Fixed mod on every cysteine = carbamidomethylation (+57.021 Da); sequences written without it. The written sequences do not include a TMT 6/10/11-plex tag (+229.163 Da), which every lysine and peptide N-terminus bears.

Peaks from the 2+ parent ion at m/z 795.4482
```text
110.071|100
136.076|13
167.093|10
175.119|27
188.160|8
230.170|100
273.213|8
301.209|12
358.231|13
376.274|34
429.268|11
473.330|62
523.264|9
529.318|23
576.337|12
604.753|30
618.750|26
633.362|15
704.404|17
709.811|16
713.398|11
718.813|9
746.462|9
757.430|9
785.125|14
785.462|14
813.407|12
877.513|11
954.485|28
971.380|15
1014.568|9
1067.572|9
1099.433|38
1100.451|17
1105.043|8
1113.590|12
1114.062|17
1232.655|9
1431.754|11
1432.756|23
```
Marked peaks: {"376.274": "y1 +K", "746.462": "y4 +EQL", "877.513": "y5 +M", "1014.568": "y6 +H", "1232.655": "y8 +AF", "358.231": "b1 +Q", "429.268": "b2 +A", "576.337": "b3 +F", "713.398": "b4 +H", "110.071": "imm(H)", "230.170": "intact tag"}
Assignment: QAFHMEQLK
Reliability: 99%
Lower-ranked matches: none
Calculated monoisotopic mass: 1588.8801 Da
Precursor error: +1.1 ppm
Explained intensity: 38%
Backbone bonds with an ion: 6 of 8
Neutral mass: 1588.882 Da

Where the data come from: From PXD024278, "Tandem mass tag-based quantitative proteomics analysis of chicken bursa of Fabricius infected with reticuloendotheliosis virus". The sample originates from Gallus gallus. The proteins were cleaved with trypsin. MS/MS on Q Exactive Plus, fragmentation by HCD.